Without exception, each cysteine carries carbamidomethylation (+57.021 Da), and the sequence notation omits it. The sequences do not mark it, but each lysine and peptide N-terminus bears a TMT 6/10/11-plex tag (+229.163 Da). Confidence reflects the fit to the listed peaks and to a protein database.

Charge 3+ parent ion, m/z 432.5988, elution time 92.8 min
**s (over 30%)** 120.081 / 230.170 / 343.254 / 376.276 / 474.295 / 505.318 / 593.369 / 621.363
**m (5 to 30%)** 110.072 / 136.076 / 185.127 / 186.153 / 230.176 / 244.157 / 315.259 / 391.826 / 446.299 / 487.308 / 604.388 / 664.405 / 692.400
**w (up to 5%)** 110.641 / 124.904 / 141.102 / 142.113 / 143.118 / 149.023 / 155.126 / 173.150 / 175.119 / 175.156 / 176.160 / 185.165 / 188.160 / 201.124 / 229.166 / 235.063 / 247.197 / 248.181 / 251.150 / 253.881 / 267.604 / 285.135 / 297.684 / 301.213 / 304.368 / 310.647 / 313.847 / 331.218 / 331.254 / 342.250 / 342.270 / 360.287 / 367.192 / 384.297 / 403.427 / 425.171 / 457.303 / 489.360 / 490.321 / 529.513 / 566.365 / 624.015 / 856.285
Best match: LMFAVEK
P(correct): 98%
Modifications: only the fixed ones
Precursor mass error: +1.6 ppm
Bond coverage: 6 of 6
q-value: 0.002
Protein match: Protein odr-4 homolog (ODR4, Q5SWX8)
Observed mass: 1294.775 Da
Order not fixed by the main ion series: none
Annotation:
y1: 376.276
y2: 505.318
y3: 604.388
b1: 343.254
b2: 474.295
b3: 621.363
b4: 692.400
y2-18: 487.308
y2-18^2: 244.157
a1: 315.259
a2: 446.299
a3: 593.369
a4: 664.405
immonium F: 120.081
intact tag: 230.170

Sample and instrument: Source organism: Homo sapiens. The sample: run type: fraction series; material: cells; fraction: 7. Proteins were proteolysed with trypsin. Instrument used: Q Exactive HF. Fragmentation used: HCD.